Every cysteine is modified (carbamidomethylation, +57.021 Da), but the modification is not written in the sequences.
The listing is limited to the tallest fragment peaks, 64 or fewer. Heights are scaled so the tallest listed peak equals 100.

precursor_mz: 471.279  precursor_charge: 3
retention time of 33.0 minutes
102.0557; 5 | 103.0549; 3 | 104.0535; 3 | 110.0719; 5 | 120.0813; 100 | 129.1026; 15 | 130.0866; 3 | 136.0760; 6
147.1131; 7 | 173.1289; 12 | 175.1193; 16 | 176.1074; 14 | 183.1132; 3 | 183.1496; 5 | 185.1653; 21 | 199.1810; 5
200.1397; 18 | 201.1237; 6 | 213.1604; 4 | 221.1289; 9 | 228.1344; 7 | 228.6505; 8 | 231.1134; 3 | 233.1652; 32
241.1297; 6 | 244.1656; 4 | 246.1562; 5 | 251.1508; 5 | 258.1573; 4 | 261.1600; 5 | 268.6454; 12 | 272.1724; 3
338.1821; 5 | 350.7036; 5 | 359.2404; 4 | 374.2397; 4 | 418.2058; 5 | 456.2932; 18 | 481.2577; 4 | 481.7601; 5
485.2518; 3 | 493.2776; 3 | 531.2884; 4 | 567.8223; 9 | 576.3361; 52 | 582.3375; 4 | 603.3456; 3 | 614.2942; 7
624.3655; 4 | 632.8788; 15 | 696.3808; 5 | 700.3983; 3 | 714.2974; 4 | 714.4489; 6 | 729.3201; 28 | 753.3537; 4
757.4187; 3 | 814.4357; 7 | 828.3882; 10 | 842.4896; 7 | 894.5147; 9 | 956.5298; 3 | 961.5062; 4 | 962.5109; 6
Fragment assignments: 120.0813 [imm. F] | 175.1193 [y1] | 200.1397 [int(IN-CO)] | 228.1344 [int(IN)] | 228.6505 [y4 2+] | 233.1652 [a2] | 246.1562 [y2] | 258.1573 [int(TR)] | 261.1600 [b2] | 359.2404 [y3] | 456.2932 [y4] | 567.8223 [y10-NH3 2+] | 576.3361 [y10 2+] | 624.3655 [y11-NH3 2+] | 632.8788 [y11 2+] | 842.4896 [b7] | 894.5147 [y8] | 956.5298 [b8]
Plausible peptides:
- FITRPINNPIAR	99%
Mods: none | Chemical formula: C64H106N20O16 | Monoisotopic mass: 1410.8096 Da | Bond coverage: 8 of 11 | Precursor neutral mass: 1410.815 Da | Stretches of unproven order: T3-R4, P5-N7
Looks chimeric with: FTSLFGGPGEAAKK, 3+, precursor 470.59. Ions: 147.1131 [y1] | 603.3456 [y6] | 700.3983 [y7] | 757.4187 [y8] | 961.5062 [y10]

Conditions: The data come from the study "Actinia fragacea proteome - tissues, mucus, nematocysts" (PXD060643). The sample was obtained from Actinia fragacea. The sample: extract: SDT buffer protein extract, trypsin digest. Protease: trypsin. Instrument = Q Exactive HF; fragmentation = HCD.